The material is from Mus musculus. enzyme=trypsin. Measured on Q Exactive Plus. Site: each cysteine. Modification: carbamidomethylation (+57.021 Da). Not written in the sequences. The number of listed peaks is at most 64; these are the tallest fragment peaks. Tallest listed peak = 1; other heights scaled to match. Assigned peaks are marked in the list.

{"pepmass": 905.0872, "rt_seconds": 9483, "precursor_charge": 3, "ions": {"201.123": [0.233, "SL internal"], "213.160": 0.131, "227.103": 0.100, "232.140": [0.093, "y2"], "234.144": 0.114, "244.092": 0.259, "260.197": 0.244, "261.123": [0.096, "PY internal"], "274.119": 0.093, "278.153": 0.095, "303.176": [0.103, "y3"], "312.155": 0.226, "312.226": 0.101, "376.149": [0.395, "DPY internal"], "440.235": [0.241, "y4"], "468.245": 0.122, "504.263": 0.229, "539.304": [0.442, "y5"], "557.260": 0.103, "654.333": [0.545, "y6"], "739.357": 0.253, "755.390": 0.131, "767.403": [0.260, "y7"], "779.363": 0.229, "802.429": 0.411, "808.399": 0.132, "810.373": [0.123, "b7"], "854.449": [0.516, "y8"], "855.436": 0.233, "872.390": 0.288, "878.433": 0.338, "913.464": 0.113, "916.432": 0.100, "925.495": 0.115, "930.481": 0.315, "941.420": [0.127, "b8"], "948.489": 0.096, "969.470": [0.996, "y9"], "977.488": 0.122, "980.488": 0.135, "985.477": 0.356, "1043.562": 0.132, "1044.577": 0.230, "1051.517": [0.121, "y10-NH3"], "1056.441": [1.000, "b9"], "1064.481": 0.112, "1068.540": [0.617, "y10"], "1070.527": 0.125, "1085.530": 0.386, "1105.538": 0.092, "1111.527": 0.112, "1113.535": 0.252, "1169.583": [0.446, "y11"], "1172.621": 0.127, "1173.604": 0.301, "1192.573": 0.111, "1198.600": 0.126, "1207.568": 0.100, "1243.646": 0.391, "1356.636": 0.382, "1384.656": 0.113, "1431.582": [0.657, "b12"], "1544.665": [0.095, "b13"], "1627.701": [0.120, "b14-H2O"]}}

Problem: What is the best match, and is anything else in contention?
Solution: [Gln->pyro-Glu]-QVFDSLHMDPYDLTVDSLDVHAGR
Reliability: 0.99

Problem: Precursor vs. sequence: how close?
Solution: The theoretical m/z is 905.0903, which gives an error of -3.4 ppm.